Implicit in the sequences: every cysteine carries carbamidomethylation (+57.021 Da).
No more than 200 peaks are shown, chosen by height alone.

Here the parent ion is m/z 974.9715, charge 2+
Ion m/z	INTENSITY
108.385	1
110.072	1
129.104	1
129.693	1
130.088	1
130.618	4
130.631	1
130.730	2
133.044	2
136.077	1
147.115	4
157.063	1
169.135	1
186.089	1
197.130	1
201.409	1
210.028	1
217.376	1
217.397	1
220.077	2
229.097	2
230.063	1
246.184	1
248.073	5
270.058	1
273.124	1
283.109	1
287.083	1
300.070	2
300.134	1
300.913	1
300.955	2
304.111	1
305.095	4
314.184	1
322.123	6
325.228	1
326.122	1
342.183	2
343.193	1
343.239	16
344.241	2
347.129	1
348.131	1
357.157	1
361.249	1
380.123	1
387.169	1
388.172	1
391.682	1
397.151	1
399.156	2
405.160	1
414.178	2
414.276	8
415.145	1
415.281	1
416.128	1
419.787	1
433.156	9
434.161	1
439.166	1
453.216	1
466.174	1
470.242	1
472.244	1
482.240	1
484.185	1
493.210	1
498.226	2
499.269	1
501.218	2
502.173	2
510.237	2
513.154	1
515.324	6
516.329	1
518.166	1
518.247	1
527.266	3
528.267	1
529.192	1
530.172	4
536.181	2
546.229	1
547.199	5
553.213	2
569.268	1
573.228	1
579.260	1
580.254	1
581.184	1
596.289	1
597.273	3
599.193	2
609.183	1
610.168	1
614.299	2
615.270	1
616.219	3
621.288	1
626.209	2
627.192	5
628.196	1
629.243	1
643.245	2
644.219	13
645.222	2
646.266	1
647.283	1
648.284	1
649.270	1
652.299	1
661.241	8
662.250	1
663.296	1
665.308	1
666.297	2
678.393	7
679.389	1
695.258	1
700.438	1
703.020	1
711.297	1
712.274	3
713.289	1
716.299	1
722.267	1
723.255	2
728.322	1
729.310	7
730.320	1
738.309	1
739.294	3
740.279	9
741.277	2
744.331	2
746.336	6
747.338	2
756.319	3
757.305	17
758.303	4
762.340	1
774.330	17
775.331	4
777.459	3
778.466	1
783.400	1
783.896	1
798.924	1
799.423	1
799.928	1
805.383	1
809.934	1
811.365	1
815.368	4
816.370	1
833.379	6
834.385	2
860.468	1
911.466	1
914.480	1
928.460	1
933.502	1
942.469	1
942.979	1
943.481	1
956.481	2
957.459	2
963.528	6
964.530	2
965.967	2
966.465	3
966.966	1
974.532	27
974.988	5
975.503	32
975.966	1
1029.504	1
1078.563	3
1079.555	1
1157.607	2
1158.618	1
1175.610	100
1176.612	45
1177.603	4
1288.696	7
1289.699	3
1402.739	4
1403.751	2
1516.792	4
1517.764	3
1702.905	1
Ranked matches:
1) CSGQNNIPDGEVYTAPVK (prob. 99%)
Modifications: only the fixed ones; Calculated mass: 1947.8996 Da; Matched intensity: 61%; Backbone bonds with an ion: 15 of 17; Precursor neutral mass: 1947.928 Da; Residues whose order the peaks leave open: C1-S2, G10-E11
Peaks accounted for: y1 at 147.115, y2 at 246.184, y3 at 343.239, y4 at 414.276, y5 at 515.324, y6 at 678.393, y7 at 777.459, y9 at 963.528, y10 at 1078.563, y11 at 1175.610, y12 at 1288.696, y13 at 1402.739, y14 at 1516.792, b2 at 248.073, b3 at 305.095, b4 at 433.156, b5 at 547.199, b6 at 661.241, b7 at 774.330, y1-H2O at 129.104, y1-NH3 at 130.088, y3-H2O at 325.228, y11-H2O at 1157.607, b2-H2O at 230.063, b3-H2O at 287.083, b4-H2O at 415.145, b4-NH3 at 416.128, b5-H2O at 529.192, b5-NH3 at 530.172, b6-NH3 at 644.219, b7-H2O at 756.319, b7-NH3 at 757.305, a1 at 133.044, a2 at 220.077, a4 at 405.160, a7 at 746.336, precursor-H2O++ at 965.967, precursor-NH3++ at 966.465, PV-CO internal at 169.135, GQ internal at 186.089, PV internal at 197.130, NN internal at 229.097, SGQ internal at 273.124, GQN internal at 300.134, NNI internal at 342.183, QNN internal at 357.157, SGQN internal at 387.169, PDGE internal at 399.156, GQNN internal at 414.178, QNNI internal at 470.242, PDGEV internal at 498.226, imm(Y) at 136.077, y3 iso1 at 344.241, y4 iso1 at 415.281, b4 iso1 at 434.161, y5 iso1 at 516.329, b6-NH3 iso1 at 645.222, b6 iso1 at 662.250, a7 iso1 at 747.338, b7-NH3 iso1 at 758.303, b7 iso1 at 775.331, y7 iso1 at 778.466, y9 iso1 at 964.530, precursor-NH3++ iso1 at 966.966, y11-H2O iso1 at 1158.618, y11 iso1 at 1176.612, y12 iso1 at 1289.699, y13 iso1 at 1403.751

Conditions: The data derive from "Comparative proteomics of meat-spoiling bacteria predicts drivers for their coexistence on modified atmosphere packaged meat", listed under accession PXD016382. Recorded for this sample: material: bacterial cells; medium: meat simulation medium; time: exponential growth phase. The digest was prepared with trypsin. Acquired on Q Exactive HF-X with HCD.